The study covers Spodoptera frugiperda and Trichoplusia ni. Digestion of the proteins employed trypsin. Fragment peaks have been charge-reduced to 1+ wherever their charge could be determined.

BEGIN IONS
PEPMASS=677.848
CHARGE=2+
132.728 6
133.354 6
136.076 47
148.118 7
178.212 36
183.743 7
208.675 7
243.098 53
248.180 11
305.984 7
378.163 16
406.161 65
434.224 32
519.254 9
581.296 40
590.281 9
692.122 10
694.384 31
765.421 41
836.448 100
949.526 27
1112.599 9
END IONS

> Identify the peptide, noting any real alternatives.
[Acetyl]-AEYLAAIFGTEK (0.99)

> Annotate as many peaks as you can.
[(836.448, "y8"), (406.161, "b3"), (243.098, "b2"), (136.076, "immonium Y"), (765.421, "y7"), (581.296, "y5"), (434.224, "y4"), (694.384, "y6"), (949.526, "y9"), (378.163, "a3"), (1112.599, "y10"), (519.254, "b4"), (590.281, "b5")]